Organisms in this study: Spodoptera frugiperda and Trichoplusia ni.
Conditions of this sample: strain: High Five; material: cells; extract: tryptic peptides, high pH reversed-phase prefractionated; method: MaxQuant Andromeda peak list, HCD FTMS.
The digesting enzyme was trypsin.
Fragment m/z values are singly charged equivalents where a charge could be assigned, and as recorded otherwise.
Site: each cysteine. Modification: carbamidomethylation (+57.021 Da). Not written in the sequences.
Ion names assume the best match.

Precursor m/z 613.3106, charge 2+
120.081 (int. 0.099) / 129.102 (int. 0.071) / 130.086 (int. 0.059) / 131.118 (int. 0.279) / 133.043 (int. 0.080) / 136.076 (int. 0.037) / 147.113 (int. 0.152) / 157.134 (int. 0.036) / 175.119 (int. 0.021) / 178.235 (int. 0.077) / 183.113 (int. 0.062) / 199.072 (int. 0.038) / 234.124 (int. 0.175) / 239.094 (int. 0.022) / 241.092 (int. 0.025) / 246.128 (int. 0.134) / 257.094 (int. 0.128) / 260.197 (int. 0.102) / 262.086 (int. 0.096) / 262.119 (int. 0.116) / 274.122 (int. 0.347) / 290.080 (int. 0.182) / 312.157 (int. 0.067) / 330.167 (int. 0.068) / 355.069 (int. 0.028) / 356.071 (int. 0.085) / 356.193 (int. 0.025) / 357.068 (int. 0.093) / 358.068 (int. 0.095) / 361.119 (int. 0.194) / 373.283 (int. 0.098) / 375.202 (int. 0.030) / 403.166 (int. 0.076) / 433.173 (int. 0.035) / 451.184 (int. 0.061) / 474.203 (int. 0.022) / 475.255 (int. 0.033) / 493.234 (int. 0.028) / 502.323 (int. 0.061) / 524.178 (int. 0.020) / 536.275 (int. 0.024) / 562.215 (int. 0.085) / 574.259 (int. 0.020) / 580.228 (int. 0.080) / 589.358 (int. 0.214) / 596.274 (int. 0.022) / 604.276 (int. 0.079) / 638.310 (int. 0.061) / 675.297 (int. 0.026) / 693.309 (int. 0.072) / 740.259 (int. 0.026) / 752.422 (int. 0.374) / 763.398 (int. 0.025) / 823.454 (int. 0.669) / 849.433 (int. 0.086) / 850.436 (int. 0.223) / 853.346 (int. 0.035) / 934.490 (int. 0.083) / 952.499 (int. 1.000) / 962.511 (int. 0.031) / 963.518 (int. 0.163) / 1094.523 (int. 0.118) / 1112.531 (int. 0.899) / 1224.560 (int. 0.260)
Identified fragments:
| m/z | ion |
|---|---|
| 952.499 | y8 |
| 1112.531 | y9 |
| 823.454 | y7 |
| 752.422 | y6 |
| 274.122 | b2 |
| 589.358 | y5 |
| 361.119 | int. CEA |
| 290.080 | int. CE |
| 147.113 | y1 |
| 246.128 | a2 |
| 1094.523 | y9-H2O |
| 260.197 | y2 |
| 373.283 | y3 |
| 262.086 | int. CE-CO |
| 934.490 | y8-H2O |
| 133.043 | immonium C(cam) |
| 403.166 | b3 |
| 129.102 | y1-H2O |
| 330.167 | int. SEI |
| 312.157 | int. SEI-H2O |
| 451.184 | int. EAYS |
| 502.323 | y4 |
| 130.086 | y1-NH3 |
| 136.076 | immonium Y |
| 853.346 | b7 |
| 493.234 | int. YSEI |
| 474.203 | b4 |
| 524.178 | int. CEAY |
Candidate sequences:
1) ICEAYSEIIK (confidence 99%)
Mods: only the fixed ones; Elemental formula: C54H88N12O18S; Precursor mass error: +0.5 ppm; Neutral mass: 1224.607 Da